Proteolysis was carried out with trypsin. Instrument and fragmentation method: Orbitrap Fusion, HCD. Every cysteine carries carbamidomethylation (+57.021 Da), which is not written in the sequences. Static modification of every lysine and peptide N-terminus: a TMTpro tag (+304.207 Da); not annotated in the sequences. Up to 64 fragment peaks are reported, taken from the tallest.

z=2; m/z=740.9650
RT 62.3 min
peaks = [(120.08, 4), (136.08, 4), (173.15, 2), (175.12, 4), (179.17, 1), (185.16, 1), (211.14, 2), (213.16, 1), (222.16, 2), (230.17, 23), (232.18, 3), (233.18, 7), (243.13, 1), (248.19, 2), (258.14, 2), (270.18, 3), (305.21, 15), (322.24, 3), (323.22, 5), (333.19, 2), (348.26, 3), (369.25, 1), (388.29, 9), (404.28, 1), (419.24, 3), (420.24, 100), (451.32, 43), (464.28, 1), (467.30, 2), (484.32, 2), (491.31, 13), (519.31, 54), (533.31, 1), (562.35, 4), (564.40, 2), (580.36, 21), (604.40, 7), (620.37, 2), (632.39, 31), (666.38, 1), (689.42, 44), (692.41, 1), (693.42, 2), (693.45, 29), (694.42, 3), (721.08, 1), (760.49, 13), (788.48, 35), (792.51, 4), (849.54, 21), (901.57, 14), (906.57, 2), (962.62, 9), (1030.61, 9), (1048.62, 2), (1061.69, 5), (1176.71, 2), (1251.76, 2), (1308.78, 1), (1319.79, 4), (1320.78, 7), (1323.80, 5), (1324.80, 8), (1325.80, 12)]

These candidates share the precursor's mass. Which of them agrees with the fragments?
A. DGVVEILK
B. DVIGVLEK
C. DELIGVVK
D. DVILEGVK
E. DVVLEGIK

It's B: DVIGVLEK. Count of matched b and y ions: 5 for A, 14 for B, 4 for C, 8 for D and 7 for E.

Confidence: firm, 99%
Assignments: 185.16 int(VI-CO), 213.16 int(VI), 243.13 int(LE), 270.18 int(VIG), 305.21 intact tag, 369.25 int(VIGV), 420.24 b1, 451.32 y1, 491.31 a2, 519.31 b2, 562.35 y2-H2O, 580.36 y2, 604.40 a3, 632.39 b3, 689.42 b4, 693.45 y3, 760.49 a5, 788.48 b5, 792.51 y4, 849.54 y5, 901.57 b6, 962.62 y6, 1030.61 b7, 1061.69 y7